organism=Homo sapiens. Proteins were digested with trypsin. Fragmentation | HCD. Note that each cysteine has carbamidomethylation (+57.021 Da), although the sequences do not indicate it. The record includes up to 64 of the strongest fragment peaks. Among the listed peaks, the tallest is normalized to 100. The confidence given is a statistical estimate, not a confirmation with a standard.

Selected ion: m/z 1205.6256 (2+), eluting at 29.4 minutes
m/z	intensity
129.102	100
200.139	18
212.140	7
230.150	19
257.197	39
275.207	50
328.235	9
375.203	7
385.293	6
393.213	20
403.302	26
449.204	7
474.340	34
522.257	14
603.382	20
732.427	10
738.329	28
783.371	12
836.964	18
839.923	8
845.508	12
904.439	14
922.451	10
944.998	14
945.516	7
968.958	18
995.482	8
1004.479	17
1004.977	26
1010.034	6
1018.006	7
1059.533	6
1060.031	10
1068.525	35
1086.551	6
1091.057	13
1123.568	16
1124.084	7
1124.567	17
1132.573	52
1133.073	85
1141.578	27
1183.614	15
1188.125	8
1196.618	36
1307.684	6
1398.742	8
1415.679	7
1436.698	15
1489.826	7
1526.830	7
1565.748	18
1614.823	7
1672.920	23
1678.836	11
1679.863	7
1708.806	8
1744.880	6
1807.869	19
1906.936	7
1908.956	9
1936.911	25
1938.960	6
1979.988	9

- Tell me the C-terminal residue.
  K (lysine).

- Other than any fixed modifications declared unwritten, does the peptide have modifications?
  Nope.

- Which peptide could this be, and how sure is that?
  TKYETDAIQRTEELEEAKKK
Estimated confidence: 98%

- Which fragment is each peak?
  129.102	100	y1-H2O
200.139	18	internal AK
212.140	7	b2-H2O
230.150	19	b2
257.197	39	y2-H2O
275.207	50	y2
328.235	9	internal AKK
375.203	7	b3-H2O
385.293	6	y3-H2O
393.213	20	b3
403.302	26	y3
449.204	7	?
474.340	34	y4
522.257	14	b4
603.382	20	y5
732.427	10	y6
738.329	28	b6
783.371	12	b13^2
836.964	18	y14^2
839.923	8	b14^2
845.508	12	y7
904.439	14	b15^2
922.451	10	b8
944.998	14	y16^2
945.516	7	?
968.958	18	b16^2
995.482	8	?
1004.479	17	b17^2
1004.977	26	b17^2 M+1
1010.034	6	?
1018.006	7	?
1059.533	6	?
1060.031	10	?
1068.525	35	b18^2
1086.551	6	?
1091.057	13	y18^2
1123.568	16	b19-H2O^2
1124.084	7	?
1124.567	17	?
1132.573	52	b19^2
1133.073	85	b19^2 M+1
1141.578	27	?
1183.614	15	?
1188.125	8	?
1196.618	36	prec-H2O^2
1307.684	6	?
1398.742	8	?
1415.679	7	?
1436.698	15	b12
1489.826	7	?
1526.830	7	?
1565.748	18	b13
1614.823	7	?
1672.920	23	y14
1678.836	11	b14
1679.863	7	?
1708.806	8	?
1744.880	6	?
1807.869	19	b15
1906.936	7	?
1908.956	9	?
1936.911	25	b16
1938.960	6	?
1979.988	9	?

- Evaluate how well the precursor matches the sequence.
  The error is -0.9 ppm, given a calculated m/z of 1205.6266.

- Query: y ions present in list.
  y2, y3, y4, y5, y6, y7, y14, y16 and y18.